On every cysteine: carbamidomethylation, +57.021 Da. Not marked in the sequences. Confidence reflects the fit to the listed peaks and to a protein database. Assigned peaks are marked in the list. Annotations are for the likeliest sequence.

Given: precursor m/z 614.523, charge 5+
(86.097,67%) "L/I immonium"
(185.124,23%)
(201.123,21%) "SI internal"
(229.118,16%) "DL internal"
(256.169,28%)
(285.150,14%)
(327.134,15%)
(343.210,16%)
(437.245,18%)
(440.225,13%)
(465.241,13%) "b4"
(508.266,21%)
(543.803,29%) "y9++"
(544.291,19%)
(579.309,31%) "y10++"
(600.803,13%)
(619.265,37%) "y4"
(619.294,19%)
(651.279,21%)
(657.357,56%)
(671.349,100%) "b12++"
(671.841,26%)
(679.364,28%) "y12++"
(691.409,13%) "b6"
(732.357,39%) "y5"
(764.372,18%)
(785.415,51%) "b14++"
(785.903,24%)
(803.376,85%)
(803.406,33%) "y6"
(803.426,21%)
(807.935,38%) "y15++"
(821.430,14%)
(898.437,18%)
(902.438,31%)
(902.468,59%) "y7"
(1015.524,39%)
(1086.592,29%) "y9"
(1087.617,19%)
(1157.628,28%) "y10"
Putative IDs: {"VDLHLLNHDGNIIDAASIAAIVALCHFR": "strong"}
Mods: only the fixed ones | Theoretical neutral mass: 3067.6026 Da | Intensity explained: 53% | Organism: Homo sapiens | Observed mass: 3067.579 Da

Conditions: Material from Homo sapiens was analysed. Sample conditions: strain: induced pluripotent stem cell line 606A1, passage 46; material: cell lysate. Proteins were proteolysed with trypsin. Source instrument: TripleTOF 5600.